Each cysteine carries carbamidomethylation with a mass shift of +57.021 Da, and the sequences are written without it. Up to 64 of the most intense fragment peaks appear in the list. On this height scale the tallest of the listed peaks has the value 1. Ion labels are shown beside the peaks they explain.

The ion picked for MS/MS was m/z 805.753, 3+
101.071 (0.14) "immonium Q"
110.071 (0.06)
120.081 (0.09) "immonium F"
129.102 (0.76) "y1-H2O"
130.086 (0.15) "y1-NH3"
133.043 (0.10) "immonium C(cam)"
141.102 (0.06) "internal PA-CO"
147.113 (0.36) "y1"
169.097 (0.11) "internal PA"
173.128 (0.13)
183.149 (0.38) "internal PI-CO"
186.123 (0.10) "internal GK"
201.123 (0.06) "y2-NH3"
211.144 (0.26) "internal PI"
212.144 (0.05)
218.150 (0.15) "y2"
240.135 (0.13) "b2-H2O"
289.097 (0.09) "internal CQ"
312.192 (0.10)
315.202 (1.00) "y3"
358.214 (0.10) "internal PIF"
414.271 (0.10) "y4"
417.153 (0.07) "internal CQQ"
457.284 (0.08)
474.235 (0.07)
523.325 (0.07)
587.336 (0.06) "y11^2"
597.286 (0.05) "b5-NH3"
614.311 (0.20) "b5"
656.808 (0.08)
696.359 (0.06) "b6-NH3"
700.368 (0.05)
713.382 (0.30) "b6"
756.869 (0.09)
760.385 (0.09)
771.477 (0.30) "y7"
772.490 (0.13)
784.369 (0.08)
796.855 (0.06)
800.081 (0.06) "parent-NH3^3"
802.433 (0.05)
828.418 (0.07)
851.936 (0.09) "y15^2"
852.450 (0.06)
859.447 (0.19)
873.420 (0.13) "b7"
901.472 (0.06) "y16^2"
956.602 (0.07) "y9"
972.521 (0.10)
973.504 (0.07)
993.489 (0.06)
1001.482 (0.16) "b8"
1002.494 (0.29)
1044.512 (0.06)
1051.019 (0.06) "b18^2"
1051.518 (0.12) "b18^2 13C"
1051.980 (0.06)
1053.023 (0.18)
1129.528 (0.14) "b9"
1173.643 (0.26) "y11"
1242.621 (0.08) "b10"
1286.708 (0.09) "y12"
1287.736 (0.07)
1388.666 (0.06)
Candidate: KEEQVVCQQLGCGKPIFVPAK [99%]
Chemical formula: C106H175N29O31S2
Theoretical neutral mass: 2414.2450 Da
Order taken from the database: K1-V5, G11-C12, G13-K14, P15-F17

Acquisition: Digested with trypsin. The instrument used was Orbitrap Exploris 480.